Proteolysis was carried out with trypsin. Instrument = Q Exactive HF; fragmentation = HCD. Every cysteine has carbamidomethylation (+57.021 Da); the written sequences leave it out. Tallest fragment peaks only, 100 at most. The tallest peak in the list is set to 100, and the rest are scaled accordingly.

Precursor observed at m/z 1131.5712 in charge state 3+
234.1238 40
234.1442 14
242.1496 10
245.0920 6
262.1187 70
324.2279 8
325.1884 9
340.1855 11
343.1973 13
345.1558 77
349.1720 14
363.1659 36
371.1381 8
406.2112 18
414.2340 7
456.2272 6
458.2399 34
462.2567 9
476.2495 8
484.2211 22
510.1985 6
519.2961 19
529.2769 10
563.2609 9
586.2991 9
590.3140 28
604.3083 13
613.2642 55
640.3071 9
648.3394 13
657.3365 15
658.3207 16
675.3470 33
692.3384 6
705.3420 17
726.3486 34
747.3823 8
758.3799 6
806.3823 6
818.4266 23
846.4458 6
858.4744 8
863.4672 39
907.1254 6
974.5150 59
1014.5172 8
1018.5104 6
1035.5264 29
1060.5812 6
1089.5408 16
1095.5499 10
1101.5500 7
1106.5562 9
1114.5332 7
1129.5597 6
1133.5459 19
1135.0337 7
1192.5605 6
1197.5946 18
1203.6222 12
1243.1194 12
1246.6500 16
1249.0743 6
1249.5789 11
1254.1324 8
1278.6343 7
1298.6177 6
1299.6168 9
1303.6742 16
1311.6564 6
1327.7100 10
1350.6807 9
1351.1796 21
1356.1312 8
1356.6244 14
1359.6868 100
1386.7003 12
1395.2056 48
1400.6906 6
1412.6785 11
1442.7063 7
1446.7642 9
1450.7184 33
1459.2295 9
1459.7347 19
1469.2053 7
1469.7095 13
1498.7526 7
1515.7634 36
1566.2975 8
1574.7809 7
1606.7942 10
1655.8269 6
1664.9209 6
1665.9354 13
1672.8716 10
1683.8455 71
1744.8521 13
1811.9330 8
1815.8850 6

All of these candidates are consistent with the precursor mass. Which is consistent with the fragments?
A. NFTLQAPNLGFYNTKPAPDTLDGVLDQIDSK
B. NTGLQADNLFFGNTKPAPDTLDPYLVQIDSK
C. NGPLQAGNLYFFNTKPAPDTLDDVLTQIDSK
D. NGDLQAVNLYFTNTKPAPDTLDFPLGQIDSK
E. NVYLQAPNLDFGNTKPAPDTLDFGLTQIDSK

Answer: A
Matches (b and y ions) = 26 for A, 5 for B, 6 for C, 5 for D and 4 for E.

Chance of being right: 99%
Ions assigned:
m/z 1359.69: y25++
m/z 345.16: b3-H2O
m/z 1683.85: y16
m/z 262.12: b2
m/z 974.52: y9
m/z 1395.21: y26++
m/z 234.12: a2
m/z 1515.76: y14
m/z 363.17: b3
m/z 458.24: b4-H2O
m/z 675.35: b6
m/z 1450.72: y27-NH3++
m/z 590.31: y5
m/z 818.43: y7
m/z 1351.18: y25-NH3++
m/z 1459.73: y27++ isotope
m/z 1197.59: y22++
m/z 705.34: y6
m/z 1303.67: y12
m/z 658.32: b6-NH3
m/z 1089.54: y10
m/z 657.34: b6-H2O
m/z 234.14: y2
m/z 349.17: y3
m/z 343.20: int(TLQ)
m/z 604.31: b5
m/z 1203.62: b11
m/z 1386.70: y26-NH3++
m/z 242.15: int(LQ)
m/z 529.28: int(PNLGF)
m/z 1095.55: y20++
m/z 586.30: b5-H2O
m/z 462.26: y4
m/z 1350.68: y25-H2O++
m/z 325.19: int(PNL)
m/z 1459.23: y27++
m/z 1811.93: y17
m/z 476.25: b4
m/z 1566.30: y29++
m/z 1254.13: y23++
m/z 414.23: int(TLQA)
m/z 692.34: int(PNLGFY)
m/z 758.38: y14++
m/z 245.09: b2-NH3
m/z 1400.69: y13-H2O